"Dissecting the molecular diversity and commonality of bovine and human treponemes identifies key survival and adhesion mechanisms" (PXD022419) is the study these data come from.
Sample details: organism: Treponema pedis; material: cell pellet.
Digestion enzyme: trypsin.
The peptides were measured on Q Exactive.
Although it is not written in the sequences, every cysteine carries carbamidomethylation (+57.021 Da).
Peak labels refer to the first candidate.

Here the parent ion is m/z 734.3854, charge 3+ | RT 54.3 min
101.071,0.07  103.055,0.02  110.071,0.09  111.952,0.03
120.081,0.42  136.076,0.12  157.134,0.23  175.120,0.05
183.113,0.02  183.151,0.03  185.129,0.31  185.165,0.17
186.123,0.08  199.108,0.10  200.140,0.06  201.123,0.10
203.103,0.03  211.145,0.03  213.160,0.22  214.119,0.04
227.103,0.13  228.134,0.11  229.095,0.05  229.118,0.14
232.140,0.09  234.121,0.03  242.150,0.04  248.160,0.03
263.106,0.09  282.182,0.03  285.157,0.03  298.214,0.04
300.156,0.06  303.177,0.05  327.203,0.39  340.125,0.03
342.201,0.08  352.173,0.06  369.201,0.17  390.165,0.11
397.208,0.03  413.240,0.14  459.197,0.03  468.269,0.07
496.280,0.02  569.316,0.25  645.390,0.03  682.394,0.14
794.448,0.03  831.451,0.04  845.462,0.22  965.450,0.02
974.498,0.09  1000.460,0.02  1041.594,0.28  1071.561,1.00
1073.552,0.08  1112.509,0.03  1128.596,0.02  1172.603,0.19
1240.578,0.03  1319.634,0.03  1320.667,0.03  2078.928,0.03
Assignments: 175.120 y(1) +R, 232.140 y(2) +G, 369.201 y(3) +H, 468.269 y(4) +V, 569.316 y(5) +T, 682.394 y(6) +I, 845.462 y(7) +Y, 974.498 y(8) +E, 1071.561 y(9) +P, 1172.603 y(10) +T, 185.129 b(2) +LA, 298.214 b(3) +I, 413.240 b(4) +D, 352.173 y(3)-NH3, 157.134 a(2), 183.113 internal TV-H2O, 199.108 internal TP, 201.123 internal TV, 227.103 internal PE, 229.095 internal NN, 229.118 internal ID, 242.150 internal IQ, 300.156 internal AID, 342.201 internal IDI, 390.165 internal PEY, 101.071 imm(Q), 110.071 imm(H), 120.081 imm(F), 136.076 imm(Y)
Rank 1: LAIDIQNNFTPEYITVHGR (confident)
Modifications: none | Theoretical neutral mass: 2200.1277 Da | Intensity explained: 67% | Cleavages seen: 13 of 18 | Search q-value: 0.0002 | Observed mass: 2200.134 Da